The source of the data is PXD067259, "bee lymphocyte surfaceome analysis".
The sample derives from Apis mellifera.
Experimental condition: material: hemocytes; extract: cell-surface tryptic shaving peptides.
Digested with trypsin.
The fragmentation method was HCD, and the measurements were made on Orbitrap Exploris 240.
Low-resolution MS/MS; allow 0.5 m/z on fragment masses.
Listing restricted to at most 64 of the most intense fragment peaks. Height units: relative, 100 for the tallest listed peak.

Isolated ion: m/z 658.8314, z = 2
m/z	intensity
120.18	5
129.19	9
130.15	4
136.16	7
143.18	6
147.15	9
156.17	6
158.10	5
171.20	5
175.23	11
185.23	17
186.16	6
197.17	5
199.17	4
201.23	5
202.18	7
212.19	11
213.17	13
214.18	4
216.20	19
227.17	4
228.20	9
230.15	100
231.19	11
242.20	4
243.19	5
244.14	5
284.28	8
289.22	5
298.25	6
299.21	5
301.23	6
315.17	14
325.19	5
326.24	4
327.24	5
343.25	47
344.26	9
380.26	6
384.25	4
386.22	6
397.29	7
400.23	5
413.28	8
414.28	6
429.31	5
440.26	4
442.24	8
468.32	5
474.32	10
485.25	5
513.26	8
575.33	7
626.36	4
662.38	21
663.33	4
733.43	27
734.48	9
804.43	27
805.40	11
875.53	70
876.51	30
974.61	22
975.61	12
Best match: DNLVAAASTGQGGR
Est. probability: 99%
Molecular formula: C52H89N19O21
Precursor error: +0.2 ppm
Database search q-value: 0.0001
Protein's organism: Apis mellifera
Peak identities: 158.10 -> y1-NH3, 175.23 -> y1, 202.18 -> a2, 212.19 -> b2-H2O, 213.17 -> b2-NH3, 230.15 -> b2, 289.22 -> y3, 315.17 -> a3, 325.19 -> b3-H2O, 343.25 -> b3, 400.23 -> y4-NH3, 442.24 -> b4, 474.32 -> y5, 485.25 -> a5, 513.26 -> b5, 575.33 -> y6, 662.38 -> y7, 663.33 -> y7 isotope, 733.43 -> y8, 734.48 -> y8 isotope, 804.43 -> y9, 805.40 -> y9 isotope, 875.53 -> y10, 876.51 -> y10 isotope, 974.61 -> y11, 975.61 -> y11 isotope